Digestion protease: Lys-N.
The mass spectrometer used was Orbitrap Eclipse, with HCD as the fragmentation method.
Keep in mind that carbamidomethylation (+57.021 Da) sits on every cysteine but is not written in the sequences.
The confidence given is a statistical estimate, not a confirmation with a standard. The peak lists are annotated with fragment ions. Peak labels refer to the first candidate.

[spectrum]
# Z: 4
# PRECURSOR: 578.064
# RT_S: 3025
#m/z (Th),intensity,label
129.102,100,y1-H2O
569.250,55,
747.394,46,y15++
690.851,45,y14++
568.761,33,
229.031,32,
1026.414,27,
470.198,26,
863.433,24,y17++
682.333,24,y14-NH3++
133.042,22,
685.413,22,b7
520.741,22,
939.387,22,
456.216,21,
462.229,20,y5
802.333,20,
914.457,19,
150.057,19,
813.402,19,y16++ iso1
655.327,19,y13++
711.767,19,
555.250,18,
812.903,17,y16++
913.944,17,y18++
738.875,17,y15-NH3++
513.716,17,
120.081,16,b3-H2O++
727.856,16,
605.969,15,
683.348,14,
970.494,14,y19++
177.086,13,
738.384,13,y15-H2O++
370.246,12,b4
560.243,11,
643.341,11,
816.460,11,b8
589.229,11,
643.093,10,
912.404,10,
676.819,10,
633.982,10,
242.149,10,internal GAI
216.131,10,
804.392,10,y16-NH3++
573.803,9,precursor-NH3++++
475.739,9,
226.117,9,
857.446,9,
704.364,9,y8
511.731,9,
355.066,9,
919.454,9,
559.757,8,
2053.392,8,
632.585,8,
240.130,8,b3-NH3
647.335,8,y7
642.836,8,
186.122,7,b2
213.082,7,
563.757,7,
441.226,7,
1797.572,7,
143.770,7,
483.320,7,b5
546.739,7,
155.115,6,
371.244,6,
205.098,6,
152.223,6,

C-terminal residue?
Lysine (K)

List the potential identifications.
KGAILTTMLATRNFSGGKSGGNK
Confidence: 99%

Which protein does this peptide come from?
Calcium/calmodulin-dependent protein kinase type II subunit alpha (CAMK2A, Q9UQM7), residues 300 to 322.

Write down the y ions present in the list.
y5, y7, y8, y13, y14, y15, y16, y17, y18 and y19.